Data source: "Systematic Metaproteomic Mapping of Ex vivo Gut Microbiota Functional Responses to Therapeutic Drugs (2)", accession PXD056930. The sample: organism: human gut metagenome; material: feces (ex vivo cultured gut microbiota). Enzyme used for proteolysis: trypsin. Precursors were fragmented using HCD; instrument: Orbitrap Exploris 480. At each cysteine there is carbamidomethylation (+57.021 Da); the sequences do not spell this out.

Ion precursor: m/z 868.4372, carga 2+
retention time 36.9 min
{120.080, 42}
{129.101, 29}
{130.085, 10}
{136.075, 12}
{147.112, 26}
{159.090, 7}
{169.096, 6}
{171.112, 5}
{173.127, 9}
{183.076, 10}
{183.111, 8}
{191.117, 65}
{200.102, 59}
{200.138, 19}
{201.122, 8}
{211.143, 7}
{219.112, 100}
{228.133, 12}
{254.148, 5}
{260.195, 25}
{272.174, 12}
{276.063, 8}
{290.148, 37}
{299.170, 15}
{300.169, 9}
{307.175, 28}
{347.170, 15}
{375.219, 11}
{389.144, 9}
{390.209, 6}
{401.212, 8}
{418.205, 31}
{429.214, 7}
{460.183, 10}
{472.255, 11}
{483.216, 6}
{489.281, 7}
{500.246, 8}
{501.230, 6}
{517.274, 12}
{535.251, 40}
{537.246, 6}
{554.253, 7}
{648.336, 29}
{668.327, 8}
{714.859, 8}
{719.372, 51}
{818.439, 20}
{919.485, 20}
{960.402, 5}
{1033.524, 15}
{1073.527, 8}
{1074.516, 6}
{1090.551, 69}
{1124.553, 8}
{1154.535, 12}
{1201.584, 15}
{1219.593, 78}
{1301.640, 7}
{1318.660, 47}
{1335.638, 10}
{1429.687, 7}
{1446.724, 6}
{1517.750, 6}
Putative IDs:
  AFAQVEGNTVALCDIK (99%)
Modified residues: only the fixed ones
Formula: C75H122N20O25S
Calculated monoisotopic mass: 1734.8611 Da
Explained intensity: 84%
Bond coverage: 14 of 15
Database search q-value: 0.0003
Fragment matches: {"y1": 147.112, "y2": 260.195, "y3": 375.219, "y4": 535.251, "y5": 648.336, "y6": 719.372, "y7": 818.439, "y8": 919.485, "y9": 1033.524, "y10": 1090.551, "y11": 1219.593, "y12": 1318.660, "y13": 1446.724, "y14": 1517.750, "b2": 219.112, "b3": 290.148, "b4": 418.205, "b5": 517.274, "y1-H2O": 129.101, "y1-NH3": 130.085, "y10-NH3": 1073.527, "y11-H2O": 1201.584, "y12-NH3": 1301.640, "y13-NH3": 1429.687, "y13-H2O++": 714.859, "b5-NH3": 500.246, "a2": 191.117, "a4": 390.209, "a5": 489.281, "int. VA": 171.112, "int. TV-CO": 173.127, "int. TV-H2O": 183.111, "int. AQ": 200.102, "int. QV-CO": 200.138, "int. TV": 201.122, "int. QV": 228.133, "int. CD": 276.063, "int. AQV": 299.170, "int. FAQ": 347.170, "int. LCD": 389.144, "int. ALCD": 460.183, "imm(F)": 120.080}